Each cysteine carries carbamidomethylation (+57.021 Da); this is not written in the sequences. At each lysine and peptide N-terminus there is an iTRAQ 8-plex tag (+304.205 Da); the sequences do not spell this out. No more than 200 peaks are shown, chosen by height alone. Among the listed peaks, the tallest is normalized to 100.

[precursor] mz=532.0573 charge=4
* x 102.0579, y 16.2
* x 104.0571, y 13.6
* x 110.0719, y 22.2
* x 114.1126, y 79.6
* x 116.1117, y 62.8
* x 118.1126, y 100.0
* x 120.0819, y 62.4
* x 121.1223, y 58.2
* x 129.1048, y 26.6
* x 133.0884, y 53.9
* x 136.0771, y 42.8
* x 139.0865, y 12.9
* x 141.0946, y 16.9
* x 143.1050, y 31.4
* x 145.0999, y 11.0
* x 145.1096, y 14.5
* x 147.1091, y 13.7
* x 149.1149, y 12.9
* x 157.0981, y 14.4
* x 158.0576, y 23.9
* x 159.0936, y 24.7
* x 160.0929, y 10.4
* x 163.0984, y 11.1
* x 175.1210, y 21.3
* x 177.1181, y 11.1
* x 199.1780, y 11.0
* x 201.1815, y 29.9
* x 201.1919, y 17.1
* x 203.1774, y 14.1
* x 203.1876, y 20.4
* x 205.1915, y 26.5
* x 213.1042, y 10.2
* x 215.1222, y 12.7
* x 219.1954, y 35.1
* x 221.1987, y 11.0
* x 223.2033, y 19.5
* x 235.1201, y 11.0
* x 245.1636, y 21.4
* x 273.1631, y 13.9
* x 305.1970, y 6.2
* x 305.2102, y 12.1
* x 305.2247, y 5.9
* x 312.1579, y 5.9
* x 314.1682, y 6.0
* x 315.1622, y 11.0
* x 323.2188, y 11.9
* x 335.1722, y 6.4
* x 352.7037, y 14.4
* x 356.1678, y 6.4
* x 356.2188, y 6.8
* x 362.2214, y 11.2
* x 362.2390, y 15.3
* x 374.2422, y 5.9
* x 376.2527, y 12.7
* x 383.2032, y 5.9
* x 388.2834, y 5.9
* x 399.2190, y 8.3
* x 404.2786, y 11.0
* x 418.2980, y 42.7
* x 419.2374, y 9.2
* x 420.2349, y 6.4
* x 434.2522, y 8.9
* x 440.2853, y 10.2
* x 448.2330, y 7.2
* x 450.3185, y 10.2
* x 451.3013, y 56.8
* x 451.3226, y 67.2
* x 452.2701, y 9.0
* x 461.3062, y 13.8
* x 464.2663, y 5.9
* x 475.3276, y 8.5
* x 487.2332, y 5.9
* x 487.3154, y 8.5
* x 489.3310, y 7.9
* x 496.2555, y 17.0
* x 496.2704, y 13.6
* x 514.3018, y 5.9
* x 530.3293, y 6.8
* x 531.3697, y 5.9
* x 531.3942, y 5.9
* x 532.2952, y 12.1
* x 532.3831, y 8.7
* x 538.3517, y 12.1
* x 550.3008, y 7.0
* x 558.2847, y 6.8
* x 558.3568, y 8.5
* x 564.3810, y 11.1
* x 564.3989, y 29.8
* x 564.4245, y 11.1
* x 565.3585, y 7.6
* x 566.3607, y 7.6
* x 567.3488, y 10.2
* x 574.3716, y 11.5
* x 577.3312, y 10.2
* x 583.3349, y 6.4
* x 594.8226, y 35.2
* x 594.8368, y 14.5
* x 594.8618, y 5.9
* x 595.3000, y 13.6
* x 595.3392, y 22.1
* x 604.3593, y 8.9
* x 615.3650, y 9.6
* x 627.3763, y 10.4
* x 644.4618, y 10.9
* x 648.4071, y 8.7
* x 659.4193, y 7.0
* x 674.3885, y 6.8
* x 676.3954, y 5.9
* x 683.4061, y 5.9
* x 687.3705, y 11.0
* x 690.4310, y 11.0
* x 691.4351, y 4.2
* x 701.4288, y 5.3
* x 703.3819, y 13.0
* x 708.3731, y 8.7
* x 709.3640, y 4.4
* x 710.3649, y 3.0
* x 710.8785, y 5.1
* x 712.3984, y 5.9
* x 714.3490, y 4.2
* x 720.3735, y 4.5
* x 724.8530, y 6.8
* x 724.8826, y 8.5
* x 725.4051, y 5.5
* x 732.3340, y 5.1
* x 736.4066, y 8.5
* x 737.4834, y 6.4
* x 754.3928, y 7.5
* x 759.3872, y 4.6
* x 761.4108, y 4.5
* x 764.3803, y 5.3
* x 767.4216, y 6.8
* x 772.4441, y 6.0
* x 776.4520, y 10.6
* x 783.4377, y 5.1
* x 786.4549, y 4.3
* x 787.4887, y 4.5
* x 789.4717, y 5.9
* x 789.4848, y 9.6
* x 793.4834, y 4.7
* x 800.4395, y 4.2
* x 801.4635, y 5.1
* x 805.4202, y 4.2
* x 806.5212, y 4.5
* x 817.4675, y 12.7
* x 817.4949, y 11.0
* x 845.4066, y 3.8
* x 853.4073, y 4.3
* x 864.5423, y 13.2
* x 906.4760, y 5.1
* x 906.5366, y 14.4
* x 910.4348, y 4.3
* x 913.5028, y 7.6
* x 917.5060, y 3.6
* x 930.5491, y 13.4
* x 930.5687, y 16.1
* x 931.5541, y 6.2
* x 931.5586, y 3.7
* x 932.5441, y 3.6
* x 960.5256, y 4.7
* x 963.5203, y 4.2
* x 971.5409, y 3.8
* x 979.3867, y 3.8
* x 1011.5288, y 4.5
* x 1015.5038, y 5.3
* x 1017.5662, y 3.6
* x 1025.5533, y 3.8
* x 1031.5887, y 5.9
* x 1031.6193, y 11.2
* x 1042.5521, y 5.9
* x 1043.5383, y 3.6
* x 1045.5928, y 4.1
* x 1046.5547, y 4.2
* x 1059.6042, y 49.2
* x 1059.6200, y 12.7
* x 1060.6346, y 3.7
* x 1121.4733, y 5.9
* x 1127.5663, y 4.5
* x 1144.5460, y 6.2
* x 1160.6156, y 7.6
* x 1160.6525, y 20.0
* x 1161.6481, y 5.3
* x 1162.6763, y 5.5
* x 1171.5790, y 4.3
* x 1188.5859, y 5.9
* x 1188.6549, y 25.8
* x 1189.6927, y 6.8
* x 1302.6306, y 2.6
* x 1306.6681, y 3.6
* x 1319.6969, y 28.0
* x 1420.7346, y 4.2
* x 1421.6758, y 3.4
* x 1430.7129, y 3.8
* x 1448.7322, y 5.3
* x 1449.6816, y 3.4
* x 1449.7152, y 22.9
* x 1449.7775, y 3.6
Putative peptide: NRELLEEMEILK
Chance of being right: 99%
Theoretical neutral mass: 2124.2074 Da
Share of listed intensity explained: 25%
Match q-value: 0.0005
Observed mass: 2124.200 Da
Annotated peaks: 114.1126: tag reporter | 116.1117: tag reporter | 118.1126: tag reporter | 121.1223: tag reporter | 352.7037: b3++ | 451.3226: y1+ | 564.3989: y2+ | 594.8368: b7++ | 676.3954: a3+ | 687.3705: b3-NH3+ | 724.8826: b9++ | 767.4216: y10-NH3++ | 789.4848: a4+ | 806.5212: y4+ | 817.4949: b4+ | 930.5687: b5+ | 1031.6193: a6+ | 1059.6042: b6+ | 1188.6549: b7+ | 1319.6969: b8+ | 1430.7129: b9-H2O+ | 1448.7322: b9+

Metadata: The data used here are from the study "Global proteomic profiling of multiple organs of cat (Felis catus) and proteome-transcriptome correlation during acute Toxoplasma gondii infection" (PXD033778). The sample comes from Felis catus. Recorded for this sample: time: 7 days post-infection. Digestion of the proteins employed trypsin. Instrument for these spectra: TripleTOF 5600.